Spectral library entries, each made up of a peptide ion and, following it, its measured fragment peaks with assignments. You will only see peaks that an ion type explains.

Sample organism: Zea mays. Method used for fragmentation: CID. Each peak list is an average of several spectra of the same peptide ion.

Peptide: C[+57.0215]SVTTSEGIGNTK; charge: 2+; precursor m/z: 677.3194
1007.483,"100.00" "y10"
906.438,"66.11" "y9"
805.391,"64.06" "y8"
1106.551,"38.67" "y11"
329.121,"33.40" "b3-H2O"
668.303,"29.91" "precursor-H2O^2"
589.321,"25.59" "y6"
718.357,"21.55" "y7"
419.217,"19.75" "y4"
347.132,"19.68" "b3"
448.178,"16.19" "b4"
248.064,"11.46" "b2"
531.214,"11.16" "b5-H2O"
430.167,"10.24" "b4-H2O"
989.480,"8.68" "y10-H2O"
532.300,"7.72" "y5"
1193.583,"7.42" "y12"
230.054,"6.79" "b2-H2O"
319.134,"6.40" "a3"
549.226,"6.16" "b5"
220.071,"6.07" "a2"
917.387,"5.99" "b9-H2O"
618.246,"5.71" "b6-H2O"
822.313,"5.69" "b8"
765.298,"5.08" "b7"
701.337,"4.93" "y7-NH3"
420.180,"4.78" "a4"
888.430,"4.44" "y9-H2O"
504.245,"4.27" "y10^2"
747.284,"4.16" "b7-H2O"
Estimated confidence: 0.99

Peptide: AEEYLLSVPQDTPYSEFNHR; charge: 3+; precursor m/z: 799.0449
745.826,"100.00" "y12^2"
895.417,"54.64" "y15^2"
838.876,"53.03" "y14^2"
606.268,"34.96" "b5"
719.351,"28.27" "b6"
951.958,"26.25" "y16^2"
493.185,"24.18" "b4"
795.359,"23.56" "y13^2"
578.273,"17.27" "a5"
330.124,"17.04" "b3"
1033.488,"14.67" "y17^2"
1049.466,"12.76" "y8"
887.437,"12.43" "b8-H2O"
465.190,"9.75" "a4"
1098.009,"9.73" "y18^2"
691.355,"9.23" "a6"
806.380,"8.99" "b7"
789.358,"8.60" "y6"
788.372,"6.60" "b7-H2O"
1150.514,"5.35" "y9"
Estimated confidence: 0.99

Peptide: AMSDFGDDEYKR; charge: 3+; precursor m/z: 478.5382
882.381,"100.00" "y7"
710.337,"36.67" "y5"
616.254,"36.55" "y10^2"
515.228,"31.40" "y8^2"
825.361,"31.37" "y6"
1029.451,"27.10" "y8"
595.312,"25.51" "y4"
572.739,"16.53" "y9^2"
466.270,"15.17" "y3"
441.694,"11.65" "y7^2"
865.365,"9.83" "y7-NH3"
303.207,"8.76" "y2"
864.372,"7.31" "y7-H2O"
808.341,"3.86" "y6-NH3"
Estimated confidence: 0.99

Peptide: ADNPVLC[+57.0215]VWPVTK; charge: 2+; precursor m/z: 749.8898
889.448,"100.00" "y7"
599.828,"83.06" "y10^2"
1002.530,"81.01" "y8"
444.274,"79.00" "y4"
630.352,"50.78" "y5"
1198.651,"34.11" "y10"
497.227,"30.86" "b5"
729.419,"30.30" "y6"
656.847,"28.59" "y11^2"
610.309,"24.24" "b6"
869.406,"23.13" "b8"
741.367,"21.94" "precursor-NH3^2"
301.108,"20.54" "b3"
398.160,"20.53" "b4"
469.232,"19.51" "a5"
1101.600,"18.04" "y9"
480.201,"16.94" "b5-NH3"
593.283,"16.76" "b6-NH3"
770.337,"12.55" "b7"
1055.486,"9.15" "b9"
582.315,"7.69" "a6"
Estimated confidence: 0.99